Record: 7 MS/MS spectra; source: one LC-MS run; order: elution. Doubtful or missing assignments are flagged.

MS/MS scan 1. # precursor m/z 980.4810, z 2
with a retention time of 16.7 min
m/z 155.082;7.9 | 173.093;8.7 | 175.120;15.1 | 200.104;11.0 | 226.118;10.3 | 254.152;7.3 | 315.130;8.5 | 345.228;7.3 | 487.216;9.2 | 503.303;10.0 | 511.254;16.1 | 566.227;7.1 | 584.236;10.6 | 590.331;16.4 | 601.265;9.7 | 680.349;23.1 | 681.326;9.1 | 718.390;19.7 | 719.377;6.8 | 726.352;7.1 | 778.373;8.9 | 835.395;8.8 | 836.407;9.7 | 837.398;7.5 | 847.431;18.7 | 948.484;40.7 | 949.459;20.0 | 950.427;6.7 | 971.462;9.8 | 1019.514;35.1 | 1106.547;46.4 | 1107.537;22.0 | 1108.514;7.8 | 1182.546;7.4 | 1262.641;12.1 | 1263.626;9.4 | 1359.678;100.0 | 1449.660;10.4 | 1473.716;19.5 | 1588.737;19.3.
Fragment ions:
y1 +R: 175.120
y3 +GI: 345.228
y5 +GT: 503.303
y6 +S: 590.331
y7 +Q: 718.390
y8 +E: 847.431
y9 +T: 948.484
y10 +A: 1019.514
y11 +S: 1106.547
y12 +K(fo): 1262.641
y13 +P: 1359.678
y13++: 680.349
y14 +N: 1473.716
y15 +D: 1588.737
b2 +AT: 173.093
b5 +AQD: 487.216
b6 +N: 601.265
b2-H2O: 155.082
b3-H2O: 226.118
b6-NH3: 584.236
b8-H2O: 836.407
parent-H2O++: 971.462
int. AQ: 200.104
int. PK(fo): 254.152
int. AQD: 315.130
Assignment: ATAQDNPK(fo)SATEQSGTGIR
Probability: 90%
Also possible: none in contention
Explained intensity: 76%
Backbone bonds with an ion: 14 of 18

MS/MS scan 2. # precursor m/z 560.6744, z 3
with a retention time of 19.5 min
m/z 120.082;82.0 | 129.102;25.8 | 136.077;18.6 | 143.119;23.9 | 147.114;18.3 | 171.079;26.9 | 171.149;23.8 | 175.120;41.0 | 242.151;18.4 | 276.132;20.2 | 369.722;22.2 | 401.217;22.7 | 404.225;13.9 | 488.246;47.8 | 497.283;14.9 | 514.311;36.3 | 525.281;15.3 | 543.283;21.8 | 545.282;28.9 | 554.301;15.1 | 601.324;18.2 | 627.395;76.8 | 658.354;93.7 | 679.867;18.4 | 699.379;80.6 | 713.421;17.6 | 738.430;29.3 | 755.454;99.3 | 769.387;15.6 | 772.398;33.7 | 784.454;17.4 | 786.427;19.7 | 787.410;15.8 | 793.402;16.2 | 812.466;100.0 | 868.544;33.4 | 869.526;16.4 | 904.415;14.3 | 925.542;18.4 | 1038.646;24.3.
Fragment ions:
y1 +K: 147.114
y4 +NRP: 514.311
y5 +L: 627.395
y6 +Q: 755.454
y7 +I: 868.544
y9 +GL: 1038.646
b7: 699.379
b8 +L: 812.466
b9 +I: 925.542
y1-H2O: 129.102
y4-NH3: 497.283
y6-NH3: 738.430
y6-NH3++: 369.722
b5-H2O: 525.281
int. IQ: 242.151
Assignment: GK(me2)NNTVGLIQLNRPK
Probability: 85%
Also possible: something unlisted (15%)
Explained intensity: 47%
Backbone bonds with an ion: 7 of 14

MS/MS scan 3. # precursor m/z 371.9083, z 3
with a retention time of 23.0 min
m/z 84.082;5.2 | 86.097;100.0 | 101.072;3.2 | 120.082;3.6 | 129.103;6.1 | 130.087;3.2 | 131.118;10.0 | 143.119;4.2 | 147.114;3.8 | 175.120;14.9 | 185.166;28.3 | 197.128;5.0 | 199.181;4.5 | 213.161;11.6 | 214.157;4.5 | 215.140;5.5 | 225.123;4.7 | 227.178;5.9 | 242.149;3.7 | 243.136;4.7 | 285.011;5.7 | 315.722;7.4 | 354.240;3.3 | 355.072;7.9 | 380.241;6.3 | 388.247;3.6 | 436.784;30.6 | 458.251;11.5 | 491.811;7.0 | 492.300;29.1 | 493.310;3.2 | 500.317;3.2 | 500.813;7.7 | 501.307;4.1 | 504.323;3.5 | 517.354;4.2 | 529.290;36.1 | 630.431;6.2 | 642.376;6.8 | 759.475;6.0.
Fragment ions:
y1 +R: 175.120
y5: 630.431
y5++: 315.722
y6 +E: 759.475
y6++: 380.241
y7++ +L: 436.784
y8++ +Q: 500.813
b2 +LQ: 242.149
y4-NH3: 500.317
y8-H2O++: 491.811
y8-NH3++: 492.300
b2-NH3: 225.123
a2: 214.157
int. LE-CO: 215.140
int. LE: 243.136
immonium L/I: 86.097
immonium Q: 101.072
Assignment: LQLELSK(me2)VR
Probability: 85%
Also possible: something unlisted (15%)
Explained intensity: 57%
Backbone bonds with an ion: 5 of 8

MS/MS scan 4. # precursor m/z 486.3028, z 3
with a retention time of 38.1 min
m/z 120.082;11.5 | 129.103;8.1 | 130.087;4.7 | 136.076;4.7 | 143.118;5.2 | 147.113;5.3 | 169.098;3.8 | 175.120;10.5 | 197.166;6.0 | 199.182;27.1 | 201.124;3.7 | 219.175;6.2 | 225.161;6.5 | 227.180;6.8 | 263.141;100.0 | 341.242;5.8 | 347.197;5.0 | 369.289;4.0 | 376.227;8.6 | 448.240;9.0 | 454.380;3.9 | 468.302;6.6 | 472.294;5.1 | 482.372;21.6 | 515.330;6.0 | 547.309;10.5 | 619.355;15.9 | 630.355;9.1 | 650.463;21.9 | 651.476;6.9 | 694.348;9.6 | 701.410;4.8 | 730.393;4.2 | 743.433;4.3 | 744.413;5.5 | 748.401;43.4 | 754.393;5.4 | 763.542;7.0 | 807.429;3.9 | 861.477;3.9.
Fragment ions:
y1 +K: 147.113
y3 +AE: 347.197
y4 +T: 448.240
y5 +V: 547.309
y6 +M(ox): 694.348
y7 +L: 807.429
b3 +K(me)IL: 369.289
b4 +I: 482.372
b6 +PA: 650.463
b7 +L: 763.542
y1-H2O: 129.103
y1-NH3: 130.087
y7-CH4SO: 743.433
a4: 454.380
Assignment: K(me)ILIPALM(ox)VTAEK
Probability: 85%
Also possible: something unlisted (15%)
Explained intensity: 27%
Backbone bonds with an ion: 8 of 12

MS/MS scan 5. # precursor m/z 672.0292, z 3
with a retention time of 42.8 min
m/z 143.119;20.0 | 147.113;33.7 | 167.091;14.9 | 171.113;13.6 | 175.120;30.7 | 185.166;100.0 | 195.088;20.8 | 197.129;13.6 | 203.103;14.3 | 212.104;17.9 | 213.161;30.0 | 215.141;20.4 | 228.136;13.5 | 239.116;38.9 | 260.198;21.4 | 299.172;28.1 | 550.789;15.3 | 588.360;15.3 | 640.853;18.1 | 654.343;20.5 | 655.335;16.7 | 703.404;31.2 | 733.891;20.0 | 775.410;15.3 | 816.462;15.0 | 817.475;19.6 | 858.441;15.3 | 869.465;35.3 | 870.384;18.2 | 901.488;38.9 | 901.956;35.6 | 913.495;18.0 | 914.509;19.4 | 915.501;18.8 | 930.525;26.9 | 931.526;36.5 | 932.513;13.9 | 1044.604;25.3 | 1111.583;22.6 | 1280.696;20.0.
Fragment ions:
y1 +K: 147.113
y2 +I: 260.198
y11: 1280.696
y11++: 640.853
y13++ +SV: 733.891
b2 +VI: 213.161
a2: 185.166
Assignment: VISTM(ox)SVGIDH(cam)LALDEIK
Probability: 30%
Also possible: something unlisted (70%)

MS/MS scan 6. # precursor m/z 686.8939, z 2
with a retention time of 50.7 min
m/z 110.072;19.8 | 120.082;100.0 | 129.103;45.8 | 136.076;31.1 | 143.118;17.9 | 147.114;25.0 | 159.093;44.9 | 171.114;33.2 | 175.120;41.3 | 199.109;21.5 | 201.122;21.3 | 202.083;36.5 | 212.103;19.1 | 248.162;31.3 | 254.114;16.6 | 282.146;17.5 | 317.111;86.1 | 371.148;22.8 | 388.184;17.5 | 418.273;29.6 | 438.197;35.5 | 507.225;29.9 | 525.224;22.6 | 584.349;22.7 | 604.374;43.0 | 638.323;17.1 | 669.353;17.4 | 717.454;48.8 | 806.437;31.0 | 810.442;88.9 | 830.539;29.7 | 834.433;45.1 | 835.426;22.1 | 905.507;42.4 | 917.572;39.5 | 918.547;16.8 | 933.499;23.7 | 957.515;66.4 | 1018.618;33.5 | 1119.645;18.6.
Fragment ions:
y1 +K: 147.114
y2 +T: 248.162
y4 +AV: 418.273
y6 +SV: 604.374
y7 +I: 717.454
y8 +L: 830.539
y9 +S: 917.572
y10 +T: 1018.618
b3 +(fo)-GAP: 254.114
y1-H2O: 129.103
b5-H2O: 438.197
b7-H2O: 638.323
Assignment: (fo)-GAPTTSLISVAVTK
Probability: 85%
Also possible: something unlisted (15%)
Explained intensity: 29%
Backbone bonds with an ion: 9 of 13

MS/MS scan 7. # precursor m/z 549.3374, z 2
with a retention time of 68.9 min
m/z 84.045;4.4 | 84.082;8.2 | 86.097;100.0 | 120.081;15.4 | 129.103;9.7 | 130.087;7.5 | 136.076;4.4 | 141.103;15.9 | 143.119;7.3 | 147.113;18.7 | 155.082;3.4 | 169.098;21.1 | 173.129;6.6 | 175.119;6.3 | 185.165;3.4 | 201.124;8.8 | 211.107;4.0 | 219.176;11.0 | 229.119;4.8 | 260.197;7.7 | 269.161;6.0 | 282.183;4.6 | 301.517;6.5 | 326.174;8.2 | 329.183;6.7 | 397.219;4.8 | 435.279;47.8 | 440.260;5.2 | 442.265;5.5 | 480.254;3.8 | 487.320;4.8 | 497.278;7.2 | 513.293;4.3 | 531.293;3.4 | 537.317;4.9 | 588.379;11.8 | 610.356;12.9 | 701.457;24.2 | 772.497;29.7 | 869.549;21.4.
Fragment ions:
y1 +K: 147.113
y2 +I: 260.197
y4 +NI: 487.320
y5 +T: 588.379
y6 +L: 701.457
y7 +A: 772.497
y8 +P: 869.549
y8++: 435.279
b2 +(fo)-SL: 229.119
b3 +P: 326.174
y1-H2O: 129.103
y1-NH3: 130.087
b2-H2O: 211.107
a2: 201.124
int. PA-CO: 141.103
int. PA: 169.098
int. LPA: 282.183
int. LTN: 329.183
int. LTNI: 442.265
int. PALTN: 497.278
int. PALTNI: 610.356
immonium K-NH3: 84.082
immonium L/I: 86.097
Assignment: (fo)-SLPALTNIIK
Probability: 85%
Also possible: something unlisted (15%)
Explained intensity: 79%
Backbone bonds with an ion: 7 of 9

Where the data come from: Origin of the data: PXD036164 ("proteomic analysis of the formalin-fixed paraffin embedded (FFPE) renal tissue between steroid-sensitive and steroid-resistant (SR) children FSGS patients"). Source organism: Homo sapiens. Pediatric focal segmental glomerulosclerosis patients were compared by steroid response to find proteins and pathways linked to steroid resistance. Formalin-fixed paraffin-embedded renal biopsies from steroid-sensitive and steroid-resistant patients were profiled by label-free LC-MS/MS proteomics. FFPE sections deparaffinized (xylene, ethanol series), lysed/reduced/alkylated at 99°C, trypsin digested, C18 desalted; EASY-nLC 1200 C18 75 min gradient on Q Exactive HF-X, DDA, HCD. Conditions of this sample: material: kidney biopsy, formalin-fixed paraffin-embedded; clinical group: focal segmental glomerulosclerosis (children). Digestion protease: trypsin. Fragmentation technique: HCD.